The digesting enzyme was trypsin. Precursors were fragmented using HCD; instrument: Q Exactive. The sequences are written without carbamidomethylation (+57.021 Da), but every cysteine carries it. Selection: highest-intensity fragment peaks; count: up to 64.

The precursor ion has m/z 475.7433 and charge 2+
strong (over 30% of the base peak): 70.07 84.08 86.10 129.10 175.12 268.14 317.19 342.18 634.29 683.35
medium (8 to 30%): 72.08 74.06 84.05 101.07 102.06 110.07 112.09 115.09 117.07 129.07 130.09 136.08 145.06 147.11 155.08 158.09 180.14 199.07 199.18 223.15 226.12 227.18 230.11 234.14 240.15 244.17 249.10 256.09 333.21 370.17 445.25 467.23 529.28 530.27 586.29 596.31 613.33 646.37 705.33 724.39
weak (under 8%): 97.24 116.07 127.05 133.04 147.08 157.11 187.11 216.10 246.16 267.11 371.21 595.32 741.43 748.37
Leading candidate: (-17.03)-QRPGPDAAR, 98%
Modified residues: cyclisation to pyroglutamate on the N-terminus | Formula: C39H63N15O13 | Precursor mass error: -1.0 ppm | Bonds covered: 6 of 8 | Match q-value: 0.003 | Observed mass: 949.472 Da | Residues whose order the peaks leave open: Q1-R2, P5-D6
Peak annotations: 70.07: imm. P | 84.05: a1 | 101.07: imm. Q | 112.09: imm. R-NH3 | 155.08: int PG | 157.11: y1-H2O | 158.09: y1-NH3 | 175.12: y1 | 240.15: a2 | 246.16: y2 | 268.14: b2 | 317.19: y3 | 342.18: y7++ | 467.23: p-NH3++ | 529.28: y5 | 586.29: y6 | 634.29: b6 | 683.35: y7 | 705.33: b7